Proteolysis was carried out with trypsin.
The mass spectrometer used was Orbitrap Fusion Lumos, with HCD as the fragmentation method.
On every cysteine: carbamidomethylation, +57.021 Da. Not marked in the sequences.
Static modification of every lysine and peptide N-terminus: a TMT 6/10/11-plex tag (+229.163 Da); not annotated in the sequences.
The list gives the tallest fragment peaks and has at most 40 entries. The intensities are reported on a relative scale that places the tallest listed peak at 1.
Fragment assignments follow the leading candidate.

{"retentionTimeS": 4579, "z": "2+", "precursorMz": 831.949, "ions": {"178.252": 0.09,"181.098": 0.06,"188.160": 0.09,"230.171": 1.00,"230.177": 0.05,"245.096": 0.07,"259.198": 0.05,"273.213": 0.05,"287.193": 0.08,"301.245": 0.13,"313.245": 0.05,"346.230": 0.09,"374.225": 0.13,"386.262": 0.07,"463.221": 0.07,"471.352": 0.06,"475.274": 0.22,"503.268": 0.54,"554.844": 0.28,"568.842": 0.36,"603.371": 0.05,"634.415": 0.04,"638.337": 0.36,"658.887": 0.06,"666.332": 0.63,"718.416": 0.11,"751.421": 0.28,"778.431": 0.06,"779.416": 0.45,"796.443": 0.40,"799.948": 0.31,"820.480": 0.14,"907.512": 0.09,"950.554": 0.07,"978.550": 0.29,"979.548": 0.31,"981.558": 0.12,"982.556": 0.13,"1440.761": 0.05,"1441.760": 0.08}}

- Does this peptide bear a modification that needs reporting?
  Yes, specifically oxidation on M8.

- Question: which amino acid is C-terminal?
  Residue: tyrosine (Y).

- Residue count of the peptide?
  The peptide is 10 residues long.

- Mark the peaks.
  287.193 -> b1 +G, 374.225 -> b2 +S, 503.268 -> b3 +E, 666.332 -> b4 +Y, 779.416 -> b5 +L, 568.842 -> b6²⁺ +K, 463.221 -> y4-CH4SO, 820.480 -> y5-CH4SO, 979.548 -> y6-H2O, 259.198 -> a1, 346.230 -> a2, 475.274 -> a3, 638.337 -> a4, 751.421 -> a5, 799.948 -> p-CH4SO²⁺, 634.415 -> int YLK, 230.171 -> cleaved tag

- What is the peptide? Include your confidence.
  GSEYLKPM[Oxidation]TY (95%)

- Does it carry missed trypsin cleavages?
  No missed sites.